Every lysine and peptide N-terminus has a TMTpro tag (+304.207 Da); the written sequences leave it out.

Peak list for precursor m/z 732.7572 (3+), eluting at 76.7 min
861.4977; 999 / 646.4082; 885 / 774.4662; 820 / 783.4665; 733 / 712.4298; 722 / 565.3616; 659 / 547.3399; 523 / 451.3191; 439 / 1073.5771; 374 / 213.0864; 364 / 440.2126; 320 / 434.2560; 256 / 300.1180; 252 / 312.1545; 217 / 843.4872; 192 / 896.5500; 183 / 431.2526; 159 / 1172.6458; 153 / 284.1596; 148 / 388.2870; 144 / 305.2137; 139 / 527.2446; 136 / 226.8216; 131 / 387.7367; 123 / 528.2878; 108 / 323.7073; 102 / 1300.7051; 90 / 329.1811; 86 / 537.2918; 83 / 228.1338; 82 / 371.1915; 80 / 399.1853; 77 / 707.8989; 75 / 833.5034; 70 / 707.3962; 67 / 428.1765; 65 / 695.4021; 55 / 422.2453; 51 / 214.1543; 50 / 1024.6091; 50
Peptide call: ELVQSPDVQIAFNK
Chance of being right: 99%
Mods: only the fixed ones
Molecular formula: C87[13C]14H164N20[15N]4O29
Monoisotopic mass: 2195.2447 Da
Error: +2.3 ppm
Explained intensity: 85%
Backbone bonds with an ion: 12 of 13
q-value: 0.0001
Neutral mass: 2195.250 Da
Stretches of unproven order: P6-D7
Fragment annotation: y1 at 451.3191 | y2 at 565.3616 | y3 at 712.4298 | y4 at 783.4665 | y5 at 896.5500 | y6 at 1024.6091 | b1 at 434.2560 | b2 at 547.3399 | b3 at 646.4082 | b4 at 774.4662 | b5 at 861.4977 | b7 at 1073.5771 | b8 at 1172.6458 | b9 at 1300.7051 | y3-NH3 at 695.4021 | b5-H2O at 843.4872 | a5 at 833.5034 | internal-PD at 213.0864 | internal-VQ at 228.1338 | internal-SPD at 300.1180 | internal-PDV at 312.1545 | internal-SPDV at 399.1853 | internal-QSPD at 428.1765 | internal-PDVQ at 440.2126 | cleaved tag at 305.2137

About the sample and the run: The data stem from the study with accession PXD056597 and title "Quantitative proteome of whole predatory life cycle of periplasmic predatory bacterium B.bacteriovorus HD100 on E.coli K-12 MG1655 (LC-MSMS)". Species: Bdellovibrio bacteriovorus HD100. Recorded for this sample: strain: HD100 and K-12 MG1655; material: cell pellet; genotype: wild type; medium: Ca/HEPES buffer. Protein cleavage by trypsin. What were the spectra measured on? Orbitrap Fusion Lumos.